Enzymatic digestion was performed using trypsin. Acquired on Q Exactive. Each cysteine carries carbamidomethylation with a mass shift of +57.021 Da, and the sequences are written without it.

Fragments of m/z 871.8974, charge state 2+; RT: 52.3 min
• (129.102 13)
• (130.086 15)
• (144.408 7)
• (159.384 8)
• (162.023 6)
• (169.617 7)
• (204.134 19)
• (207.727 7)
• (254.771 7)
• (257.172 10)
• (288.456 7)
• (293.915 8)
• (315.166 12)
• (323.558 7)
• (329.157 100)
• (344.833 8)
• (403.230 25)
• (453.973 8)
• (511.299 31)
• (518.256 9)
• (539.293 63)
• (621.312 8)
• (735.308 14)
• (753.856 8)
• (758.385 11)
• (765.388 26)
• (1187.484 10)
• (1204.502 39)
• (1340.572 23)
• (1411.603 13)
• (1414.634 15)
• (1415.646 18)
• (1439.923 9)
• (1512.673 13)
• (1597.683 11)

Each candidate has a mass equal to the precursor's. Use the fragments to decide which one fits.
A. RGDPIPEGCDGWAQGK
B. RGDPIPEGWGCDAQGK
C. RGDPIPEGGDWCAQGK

Best fit: B

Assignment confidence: 99%
Peak annotations: 329.16 [b3] | 539.29 [b5] | 1204.50 [y11] | 511.30 [a5] | 765.39 [b7] | 403.23 [y4] | 1340.57 [b12] | 204.13 [y2] | 1415.65 [y13 13C] | 130.09 [y1-NH3] | 1414.63 [y13] | 735.31 [y7] | 129.10 [y1-H2O] | 1411.60 [b13] | 315.17 [y3-NH3] | 1187.48 [y11-NH3] | 518.26 [y5]